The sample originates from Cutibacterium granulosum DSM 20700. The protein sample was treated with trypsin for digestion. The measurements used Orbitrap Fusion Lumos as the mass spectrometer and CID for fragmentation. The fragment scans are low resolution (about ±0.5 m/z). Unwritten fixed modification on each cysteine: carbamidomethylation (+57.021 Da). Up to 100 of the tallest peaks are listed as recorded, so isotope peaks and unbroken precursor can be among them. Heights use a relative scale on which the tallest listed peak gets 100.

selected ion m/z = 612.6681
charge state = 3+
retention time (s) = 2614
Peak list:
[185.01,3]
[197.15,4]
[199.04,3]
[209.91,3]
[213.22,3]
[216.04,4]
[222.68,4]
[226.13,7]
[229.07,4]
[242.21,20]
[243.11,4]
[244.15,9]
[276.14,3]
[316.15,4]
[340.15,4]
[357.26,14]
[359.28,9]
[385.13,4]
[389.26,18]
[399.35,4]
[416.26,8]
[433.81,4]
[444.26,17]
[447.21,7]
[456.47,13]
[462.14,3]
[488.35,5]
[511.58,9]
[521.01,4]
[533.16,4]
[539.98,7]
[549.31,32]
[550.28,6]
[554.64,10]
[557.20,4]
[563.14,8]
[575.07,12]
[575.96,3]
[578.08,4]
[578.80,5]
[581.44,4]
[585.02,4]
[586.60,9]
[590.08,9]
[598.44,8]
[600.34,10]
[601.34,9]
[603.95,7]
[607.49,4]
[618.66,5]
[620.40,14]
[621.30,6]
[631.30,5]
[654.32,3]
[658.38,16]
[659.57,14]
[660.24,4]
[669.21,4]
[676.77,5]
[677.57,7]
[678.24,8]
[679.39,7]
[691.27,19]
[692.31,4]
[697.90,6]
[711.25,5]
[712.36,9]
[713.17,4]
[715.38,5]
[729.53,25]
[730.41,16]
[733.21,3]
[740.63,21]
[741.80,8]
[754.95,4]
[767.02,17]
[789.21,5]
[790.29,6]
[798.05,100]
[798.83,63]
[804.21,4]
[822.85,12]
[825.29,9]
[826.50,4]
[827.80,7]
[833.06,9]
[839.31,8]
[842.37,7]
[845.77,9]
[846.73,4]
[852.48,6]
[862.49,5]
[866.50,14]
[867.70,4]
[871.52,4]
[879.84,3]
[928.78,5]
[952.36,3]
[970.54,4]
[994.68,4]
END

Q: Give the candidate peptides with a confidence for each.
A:
* LKDGADEIQHAAVEVLK (99%)

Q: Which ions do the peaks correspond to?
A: 242.21 b2; 357.26 b3; 359.28 y3; 433.81 y8++; 488.35 y4; 554.64 y10++ or b10++; 575.07 y16+++; 590.08 b11++; 600.34 b6; 658.38 y6; 729.53 y7; 740.63 y14++; 798.05 y15++; 842.37 b8; 845.77 b16++; 866.50 y8; 867.70 y8 iso1; 970.54 b9; 994.68 y9

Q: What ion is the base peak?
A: At m/z 798.05: y15++, corresponding to the last 15 residues (DGADEIQHAAVEVLK), charge 2+.

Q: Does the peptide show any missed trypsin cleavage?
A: No cut occurred after K2, so the count is 1.

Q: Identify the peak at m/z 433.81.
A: The signal at m/z 433.81 is annotated y8++: the last 8 residues (HAAVEVLK), charge 2+.